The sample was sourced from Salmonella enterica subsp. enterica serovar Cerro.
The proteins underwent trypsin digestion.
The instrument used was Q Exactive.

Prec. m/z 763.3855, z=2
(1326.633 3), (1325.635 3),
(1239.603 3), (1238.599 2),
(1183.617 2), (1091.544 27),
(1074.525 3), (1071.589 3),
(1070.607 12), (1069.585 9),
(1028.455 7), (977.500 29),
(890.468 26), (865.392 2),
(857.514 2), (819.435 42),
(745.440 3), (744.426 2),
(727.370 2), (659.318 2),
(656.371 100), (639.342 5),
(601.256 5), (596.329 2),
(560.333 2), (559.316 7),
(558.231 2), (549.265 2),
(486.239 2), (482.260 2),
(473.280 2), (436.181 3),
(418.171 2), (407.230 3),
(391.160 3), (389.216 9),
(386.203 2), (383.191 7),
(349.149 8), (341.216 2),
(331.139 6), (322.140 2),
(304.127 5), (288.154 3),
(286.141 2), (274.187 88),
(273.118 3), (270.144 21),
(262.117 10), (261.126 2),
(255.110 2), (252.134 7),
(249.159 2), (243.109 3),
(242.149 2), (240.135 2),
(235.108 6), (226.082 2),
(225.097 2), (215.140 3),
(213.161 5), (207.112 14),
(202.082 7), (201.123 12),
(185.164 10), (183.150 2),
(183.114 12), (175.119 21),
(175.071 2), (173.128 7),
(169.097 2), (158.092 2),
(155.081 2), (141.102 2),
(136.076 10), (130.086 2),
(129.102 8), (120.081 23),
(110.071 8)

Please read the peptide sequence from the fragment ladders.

The uncharged mass of the precursor at m/z 763.3855 (2+) is 1524.756 Da.

Stepping through the y ions from the C-terminus, beginning from water plus a proton (19.018):
y1 175.119: +156.101 = R
y2 274.187: +99.068 = V
y3 389.216: +115.029 = D
y5 559.316: +170.100 = maybe A + V, or G + L/I; order not shown
y6 656.371: +97.055 = P
y7 819.435: +163.064 = Y
y8 890.468: +71.033 = A
y9 977.500: +87.032 = S
y10 1091.544: +114.044 = N
y11 1238.599: +147.055 = F
y12 1325.635: +87.036 = S
Mass difference, last y ion to MH+: 200.13 = maybe L/I + S, or T + V; order not shown

b ions, from the N-terminus, starting at a proton (1.007):
b2 201.123: +200.116 = maybe L/I + S, or T + V; order not shown
b3 288.154: +87.031 = S
b5 549.265: +261.111 = maybe F + N; order not shown

Reading, N- to C-terminus: <200.116>SFNSAYP<170.100>DVR (unresolved stretches are given as masses).

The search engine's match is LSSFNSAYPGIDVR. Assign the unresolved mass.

LS accounts for the 200.116 gap (calc. 200.116).
GI accounts for the 170.100 gap (calc. 170.106).
Total: 1524.757 Da calculated, 1524.756 Da from the precursor.

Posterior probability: 99%
Matched peaks: {"120.081": "imm F", "136.076": "imm Y", "155.081": "internal PG", "158.092": "y1-NH3", "173.128": "a2", "175.071": "internal SS", "175.119": "y1", "183.114": "b2-H2O", "201.123": "b2", "202.082": "internal NS", "207.112": "internal SF-CO", "235.108": "internal SF", "262.117": "internal FN", "270.144": "b3-H2O", "273.118": "internal NSA", "274.187": "y2", "286.141": "internal GID", "288.154": "b3", "304.127": "internal SSF-H2O", "322.140": "internal SSF", "331.139": "internal SFN-H2O", "349.149": "internal SFN", "383.191": "internal PGID", "389.216": "y3", "436.181": "internal SSFN", "482.260": "internal PGIDV", "549.265": "b5", "559.316": "y5", "639.342": "y6-NH3", "656.371": "y6", "819.435": "y7", "890.468": "y8", "977.500": "y9", "1074.525": "y10-NH3", "1091.544": "y10", "1238.599": "y11", "1239.603": "y11 13C", "1325.635": "y12", "1326.633": "y12 13C"}